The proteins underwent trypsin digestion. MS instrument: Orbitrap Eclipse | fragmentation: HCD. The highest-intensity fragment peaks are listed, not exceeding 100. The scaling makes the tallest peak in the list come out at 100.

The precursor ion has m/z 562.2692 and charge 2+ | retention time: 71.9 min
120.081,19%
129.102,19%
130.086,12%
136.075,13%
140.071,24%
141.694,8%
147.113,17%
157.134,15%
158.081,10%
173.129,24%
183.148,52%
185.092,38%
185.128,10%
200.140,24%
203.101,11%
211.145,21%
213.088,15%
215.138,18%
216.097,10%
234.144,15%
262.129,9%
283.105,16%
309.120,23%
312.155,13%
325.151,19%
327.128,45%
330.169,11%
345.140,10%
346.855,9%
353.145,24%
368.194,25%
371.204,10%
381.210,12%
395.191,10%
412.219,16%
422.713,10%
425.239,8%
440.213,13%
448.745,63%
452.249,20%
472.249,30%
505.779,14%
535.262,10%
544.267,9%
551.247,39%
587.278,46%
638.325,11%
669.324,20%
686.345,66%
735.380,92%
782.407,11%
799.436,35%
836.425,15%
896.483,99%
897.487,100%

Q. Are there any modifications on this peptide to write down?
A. No, none to report.

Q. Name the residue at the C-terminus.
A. The residue is lysine (K).

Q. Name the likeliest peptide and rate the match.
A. EGTTPWASFK
How sure: 99%

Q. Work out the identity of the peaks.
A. 735.380 -> y6, 368.194 -> y6++, 452.249 -> y4, 129.102 -> y1-H2O, 120.081 -> imm F, 147.113 -> y1, 836.425 -> y7, 381.210 -> y3, 130.086 -> y1-NH3, 638.325 -> y5
Likely also present: ETNLESLPLVDTHSK, charge 3, m/z 561.62; its peaks: 234.144 -> y2, 345.140 -> b3, 371.204 -> y3, 472.249 -> y4, 587.278 -> y5, 686.345 -> y6, 896.483 -> y8